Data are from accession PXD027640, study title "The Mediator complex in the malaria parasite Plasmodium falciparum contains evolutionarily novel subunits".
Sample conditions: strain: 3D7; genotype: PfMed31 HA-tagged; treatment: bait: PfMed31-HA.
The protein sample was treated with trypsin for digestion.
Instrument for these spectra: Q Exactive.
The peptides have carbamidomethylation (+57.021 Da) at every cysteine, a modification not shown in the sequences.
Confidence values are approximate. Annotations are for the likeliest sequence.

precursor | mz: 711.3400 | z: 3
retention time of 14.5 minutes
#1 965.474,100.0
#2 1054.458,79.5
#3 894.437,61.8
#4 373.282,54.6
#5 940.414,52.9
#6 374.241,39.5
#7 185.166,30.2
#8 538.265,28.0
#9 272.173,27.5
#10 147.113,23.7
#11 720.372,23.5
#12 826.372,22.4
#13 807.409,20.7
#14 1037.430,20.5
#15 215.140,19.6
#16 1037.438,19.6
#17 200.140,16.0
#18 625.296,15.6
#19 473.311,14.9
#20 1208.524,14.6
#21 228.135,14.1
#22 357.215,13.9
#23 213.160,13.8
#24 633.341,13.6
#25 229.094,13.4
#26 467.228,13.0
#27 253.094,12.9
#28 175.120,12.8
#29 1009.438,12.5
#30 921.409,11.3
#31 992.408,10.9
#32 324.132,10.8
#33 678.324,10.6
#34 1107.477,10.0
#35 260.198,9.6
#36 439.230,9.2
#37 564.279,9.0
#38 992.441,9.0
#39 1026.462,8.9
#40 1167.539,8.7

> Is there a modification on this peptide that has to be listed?
No, nothing to report.

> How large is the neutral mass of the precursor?
2130.998 Da. Working: subtract the proton mass 1.00728 from the m/z, then multiply by 3.

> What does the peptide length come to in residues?
The peptide is 20 residues long.

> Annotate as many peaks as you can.
147.113 y1, 260.198 y2, 374.241 y3, 473.311 y4, 633.341 y5, 720.372 y6, 807.409 y7, 894.437 y8, 965.474 y9, 215.140 b2, 467.228 b4, 538.265 b5, 625.296 b6, 826.372 b8, 940.414 b9, 1054.458 b10, 1167.539 b11, 357.215 y3-NH3, 1037.430 b10-NH3, 439.230 a4, 1026.462 a10, 200.140 internal NI-CO, 228.135 internal NI, 229.094 internal NN, 253.094 internal DH, 324.132 internal DHA

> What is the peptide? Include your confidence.
TIDHASSNNNIASSSCVNLK (almost certain)